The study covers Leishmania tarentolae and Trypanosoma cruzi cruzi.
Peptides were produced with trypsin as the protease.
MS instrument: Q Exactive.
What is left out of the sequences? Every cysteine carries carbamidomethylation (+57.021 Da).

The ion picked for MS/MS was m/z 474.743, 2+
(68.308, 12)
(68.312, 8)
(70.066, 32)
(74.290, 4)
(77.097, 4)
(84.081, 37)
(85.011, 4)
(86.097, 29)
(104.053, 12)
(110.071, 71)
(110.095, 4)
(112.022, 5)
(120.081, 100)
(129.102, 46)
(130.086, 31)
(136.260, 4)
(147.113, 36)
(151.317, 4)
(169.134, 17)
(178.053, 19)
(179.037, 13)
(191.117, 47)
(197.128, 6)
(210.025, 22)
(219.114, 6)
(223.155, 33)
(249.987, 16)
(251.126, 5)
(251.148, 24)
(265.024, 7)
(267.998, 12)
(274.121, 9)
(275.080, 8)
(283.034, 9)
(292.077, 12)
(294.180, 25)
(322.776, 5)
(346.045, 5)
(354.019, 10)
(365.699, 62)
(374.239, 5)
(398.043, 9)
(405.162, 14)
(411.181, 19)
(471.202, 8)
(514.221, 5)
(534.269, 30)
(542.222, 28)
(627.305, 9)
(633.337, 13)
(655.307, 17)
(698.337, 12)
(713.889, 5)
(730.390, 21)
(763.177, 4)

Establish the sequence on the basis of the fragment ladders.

With a charge of 2+, the precursor at m/z 474.743 amounts to 947.471 Da as a neutral molecule.

y-ion ladder, read starting at the C-terminus, from H2O plus a proton (19.018):
y1 147.113: +128.095 = K
y2 294.180: +147.067 = F
y? 698.337: +404.157 = an unread stretch
Whole peptide (MH+) minus the last y ion: 250.14 = a gap, perhaps H + L/I

b-ion ladder, read starting at the N-terminus, from a single proton (1.007):
b2 251.148: +250.141 = a gap, perhaps H + L/I
b3 411.181: +160.033 = C(+57.02)
b4 542.222: +131.041 = M
b5 655.307: +113.085 = L/I
Spacing between the final b ion and MH+ minus water: 275.16 = a gap, perhaps F + K

Combined: <250.141>CMLFK. These steps give only the mass of each gap. Leu and Ile weigh the same, so both are written L.

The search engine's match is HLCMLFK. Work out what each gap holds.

HL accounts for the 250.141 gap (calc. 250.143).
Whole peptide: calculated 947.472 Da, measured 947.471.

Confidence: high
Matched peaks:
- 84.081: immonium K-17
- 86.097: immonium L/I
- 104.053: immonium M
- 110.071: immonium H
- 120.081: immonium F
- 129.102: y1-18
- 130.086: y1-17
- 147.113: y1
- 223.155: a2
- 251.148: b2
- 274.121: int LC
- 292.077: int CM
- 294.180: y2
- 405.162: int LCM
- 411.181: b3
- 542.222: b4
- 655.307: b5
- 698.337: y5